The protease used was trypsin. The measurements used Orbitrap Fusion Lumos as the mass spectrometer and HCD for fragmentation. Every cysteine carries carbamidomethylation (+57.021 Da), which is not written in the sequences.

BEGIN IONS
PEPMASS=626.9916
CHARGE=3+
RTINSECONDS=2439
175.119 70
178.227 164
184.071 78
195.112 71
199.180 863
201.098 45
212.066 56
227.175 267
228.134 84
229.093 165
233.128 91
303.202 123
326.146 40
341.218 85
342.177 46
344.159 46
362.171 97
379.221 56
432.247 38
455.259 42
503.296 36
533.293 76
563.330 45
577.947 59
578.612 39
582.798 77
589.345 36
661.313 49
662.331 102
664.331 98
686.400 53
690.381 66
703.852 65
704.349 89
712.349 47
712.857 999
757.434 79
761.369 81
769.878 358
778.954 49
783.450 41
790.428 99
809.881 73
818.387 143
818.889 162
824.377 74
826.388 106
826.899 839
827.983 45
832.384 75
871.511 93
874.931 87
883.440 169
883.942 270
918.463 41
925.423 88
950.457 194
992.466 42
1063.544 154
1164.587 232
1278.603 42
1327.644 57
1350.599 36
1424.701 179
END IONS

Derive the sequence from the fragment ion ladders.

Since the precursor at m/z 626.9916 has charge 3+, its neutral mass is 1877.953 Da.

y ions read from the C-terminal end; the starting point is water plus a proton (19.018):
y 303.202: +284.184 = a gap, perhaps K + R
y 432.247: +129.045 = E
y 533.293: +101.046 = T
y 662.331: +129.038 = E
y 790.428: +128.097 = K
y 950.457: +160.029 = C(+57.02)
y 1063.544: +113.087 = L/I
y 1164.587: +101.043 = T
y 1327.644: +163.057 = Y
y 1424.701: +97.057 = P
Difference between MH+ and the last y ion: 454.26 = unidentified residues

b ladder as read from the N-terminus, with a proton (1.007) as the base:
b2 227.175: +226.168 = maybe L/I + L/I
b3 341.218: +114.043 = N
b4 455.259: +114.041 = N

Combined: {226.168}NNPYTLCKETE{284.184}. These steps give only the mass of each gap. Mass does not tell L from I, so L stands for either.

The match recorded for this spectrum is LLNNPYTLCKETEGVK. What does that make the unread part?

Gap 226.168 -> LL (226.168)
Gap 284.184 -> GVK (284.185)
Calculated mass 1877.956 Da; observed 1877.953 Da.

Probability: 99%
What each peak is:
y3: 303.202
y4: 432.247
y5: 533.293
y6: 662.331
y7: 790.428
y8: 950.457
y9: 1063.544
y10: 1164.587
y10²⁺: 582.798
y11: 1327.644
y11²⁺: 664.331
y12: 1424.701
y12²⁺: 712.857
y13²⁺: 769.878
y14²⁺: 826.899
y15²⁺: 883.440
b2: 227.175
b3: 341.218
b4: 455.259
y12-H2O²⁺: 703.852
y12-NH3²⁺: 704.349
y13-NH3²⁺: 761.369
y14-NH3²⁺: 818.387
y15-NH3²⁺: 874.931
a2: 199.180
internal NN-CO: 201.098
internal LN: 228.134
internal NN: 229.093
internal NNP: 326.146
internal LNN: 342.177
internal PYT-H2O: 344.159
internal PYT: 362.171
y14-NH3²⁺ iso1: 818.889
y15²⁺ iso1: 883.942